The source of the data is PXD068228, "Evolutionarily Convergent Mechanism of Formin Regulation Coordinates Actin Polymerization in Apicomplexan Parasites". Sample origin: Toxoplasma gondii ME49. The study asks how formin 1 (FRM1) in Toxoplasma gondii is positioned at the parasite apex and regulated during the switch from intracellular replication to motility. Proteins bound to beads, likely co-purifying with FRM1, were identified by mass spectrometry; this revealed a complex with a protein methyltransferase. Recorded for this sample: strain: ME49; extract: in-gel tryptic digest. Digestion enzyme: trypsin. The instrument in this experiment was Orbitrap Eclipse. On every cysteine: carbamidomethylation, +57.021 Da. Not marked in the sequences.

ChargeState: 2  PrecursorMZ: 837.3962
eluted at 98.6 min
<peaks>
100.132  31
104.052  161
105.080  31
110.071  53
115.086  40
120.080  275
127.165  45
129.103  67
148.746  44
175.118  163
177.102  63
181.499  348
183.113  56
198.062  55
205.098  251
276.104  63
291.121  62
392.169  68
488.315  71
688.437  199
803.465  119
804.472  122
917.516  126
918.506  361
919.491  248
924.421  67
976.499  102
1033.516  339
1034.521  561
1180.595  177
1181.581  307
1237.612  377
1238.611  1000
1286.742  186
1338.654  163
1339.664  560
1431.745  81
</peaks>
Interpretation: FGMTGFDDDSLSLLR
Estimated confidence: 0.99
Modified residues: none | Protein match: DNA topoisomerase 2 (TGME49_312230, S8ERM4) | Residues: 247-261 | Protein's organism: Toxoplasma gondii | Order not shown by the fragments: F1-G2, S10-L11, S12-L14
Interpreted peaks:
y1 175.118
y4 488.315
y6 688.437
y7 803.465
y9 1033.516
y10 1180.595
y11 1237.612
y12 1338.654
b2 205.098
a2 177.102
imm M 104.052
imm F 120.080
y7 M+1 804.472